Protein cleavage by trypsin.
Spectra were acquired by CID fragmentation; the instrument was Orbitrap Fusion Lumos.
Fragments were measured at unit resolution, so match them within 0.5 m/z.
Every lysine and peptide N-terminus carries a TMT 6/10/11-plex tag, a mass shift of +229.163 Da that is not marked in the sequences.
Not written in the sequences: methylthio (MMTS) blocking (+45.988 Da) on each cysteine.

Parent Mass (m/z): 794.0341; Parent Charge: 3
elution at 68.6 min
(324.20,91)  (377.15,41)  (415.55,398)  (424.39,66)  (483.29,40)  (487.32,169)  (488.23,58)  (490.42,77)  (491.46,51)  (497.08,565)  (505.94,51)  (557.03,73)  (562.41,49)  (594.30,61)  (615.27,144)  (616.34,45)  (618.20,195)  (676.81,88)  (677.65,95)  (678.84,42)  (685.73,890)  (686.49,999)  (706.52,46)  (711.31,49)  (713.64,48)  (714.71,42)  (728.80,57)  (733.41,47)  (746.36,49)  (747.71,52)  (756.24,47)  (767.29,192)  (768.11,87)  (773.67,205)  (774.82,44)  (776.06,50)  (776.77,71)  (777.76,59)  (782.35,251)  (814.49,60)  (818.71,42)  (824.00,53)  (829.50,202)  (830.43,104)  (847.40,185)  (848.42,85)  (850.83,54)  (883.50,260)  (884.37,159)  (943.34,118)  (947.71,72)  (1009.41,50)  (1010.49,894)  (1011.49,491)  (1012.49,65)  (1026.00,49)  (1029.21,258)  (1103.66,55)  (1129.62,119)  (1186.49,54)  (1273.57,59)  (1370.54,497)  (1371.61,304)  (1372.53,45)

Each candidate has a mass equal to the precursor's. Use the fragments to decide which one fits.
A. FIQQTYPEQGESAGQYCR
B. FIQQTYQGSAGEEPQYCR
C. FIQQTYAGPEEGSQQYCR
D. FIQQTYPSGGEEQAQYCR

Option D. Matching b and y ions: 15 for A, 12 for B, 14 for C and 18 for D.

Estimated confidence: 99%
Fragment ions:
y2: 324.20
b1: 377.15
y3: 487.32
y3 iso1: 488.23
b2: 490.42
y4: 615.27
y4 iso1: 616.34
b3: 618.20
y12-18^2: 676.81
y12^2: 685.73
b4: 746.36
y13^2: 767.29
y6: 814.49
b5-18: 829.50
b5-18 iso1: 830.43
b5: 847.40
b5 iso1: 848.42
b14^2: 883.50
y7: 943.34
b15^2: 947.71
b6: 1010.49
b6 iso1: 1011.49
b16^2: 1029.21
b17^2: 1103.66
y9: 1129.62
y10: 1186.49
y11: 1273.57
y12: 1370.54
y12 iso1: 1371.61